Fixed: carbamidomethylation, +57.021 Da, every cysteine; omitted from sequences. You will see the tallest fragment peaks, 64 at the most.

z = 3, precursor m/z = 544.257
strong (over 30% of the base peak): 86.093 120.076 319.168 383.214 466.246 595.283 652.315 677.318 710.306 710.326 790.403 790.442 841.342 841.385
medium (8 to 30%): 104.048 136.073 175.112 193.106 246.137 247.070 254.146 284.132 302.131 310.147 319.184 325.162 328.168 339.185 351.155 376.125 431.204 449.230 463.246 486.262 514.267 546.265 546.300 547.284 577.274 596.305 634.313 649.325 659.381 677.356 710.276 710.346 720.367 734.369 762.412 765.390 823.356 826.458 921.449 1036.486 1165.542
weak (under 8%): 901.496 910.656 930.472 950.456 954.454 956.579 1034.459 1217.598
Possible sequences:
1. MPVWYIMDEFGSR	99%
Modifications: none; Monoisotopic mass: 1629.7320 Da; Share of listed intensity explained: 34%; Bonds covered: 7 of 12; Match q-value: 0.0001; Protein's organism: Homo sapiens
Fragment assignments: 319.168: y3; 466.246: y4; 595.283: y5; 710.306: y6; 841.342: y7; 954.454: y8; 328.168: b3; 677.318: b5; 790.403: b6; 921.449: b7; 577.274: y5-H2O; 823.356: y7-H2O

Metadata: The sample derives from Homo sapiens. Experimental condition: strain: 414C2 induced pluripotent stem cell line; material: cells. The protease used was trypsin. The mass spectrometer used for acquisition was TripleTOF 5600.